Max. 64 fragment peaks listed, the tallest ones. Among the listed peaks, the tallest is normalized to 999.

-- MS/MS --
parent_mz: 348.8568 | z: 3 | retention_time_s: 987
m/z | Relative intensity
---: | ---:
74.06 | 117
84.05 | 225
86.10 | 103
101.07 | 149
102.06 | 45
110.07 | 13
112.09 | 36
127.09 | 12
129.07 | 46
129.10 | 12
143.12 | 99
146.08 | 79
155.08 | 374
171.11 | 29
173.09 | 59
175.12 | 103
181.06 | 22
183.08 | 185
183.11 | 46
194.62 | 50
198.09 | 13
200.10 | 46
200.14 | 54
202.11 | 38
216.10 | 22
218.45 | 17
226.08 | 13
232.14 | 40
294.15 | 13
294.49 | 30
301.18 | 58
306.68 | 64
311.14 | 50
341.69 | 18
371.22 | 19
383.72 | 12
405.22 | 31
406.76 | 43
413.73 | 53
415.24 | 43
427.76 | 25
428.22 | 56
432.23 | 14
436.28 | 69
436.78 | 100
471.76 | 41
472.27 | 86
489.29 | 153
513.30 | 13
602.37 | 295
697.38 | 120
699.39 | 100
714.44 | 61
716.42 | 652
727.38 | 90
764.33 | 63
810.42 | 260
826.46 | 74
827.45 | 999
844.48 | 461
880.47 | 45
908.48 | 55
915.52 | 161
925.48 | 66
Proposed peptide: EAQNLTRGR, confident
PTMs: none; Precursor mass error: +1.3 ppm; Matched intensity: 65%; Bonds covered: 8 of 8; Protein match: ATP-dependent RNA helicase DDX54 (DDX54, Q8TDD1); Location: 719-727; Taxon: Homo sapiens
What each peak is: 175.12 [y1+], 232.14 [y2+], 194.62 [y3++], 489.29 [y4+], 602.37 [y5+], 716.42 [y6+], 844.48 [y7+], 915.52 [y8+], 371.22 [y3-NH3+], 472.27 [y4-NH3+], 699.39 [y6-NH3+], 826.46 [y7-H2O+], 827.45 [y7-NH3+], 413.73 [y7-H2O++], 183.08 [b2-H2O+], 311.14 [b3-H2O+], 102.06 [a1+], 173.09 [a2+], 200.10 [internal AQ], 74.06 [immonium T], 84.05 [immonium E-H2O], 86.10 [immonium L/I], 101.07 [immonium Q], 112.09 [immonium R-NH3]

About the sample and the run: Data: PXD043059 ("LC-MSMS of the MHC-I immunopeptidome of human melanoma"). The origin of the sample is Homo sapiens. Sample details: extract: MHC class I immunoprecipitated peptides. The peptides under study were measured in the absence of a protease digestion step. Instrument: orbitrap.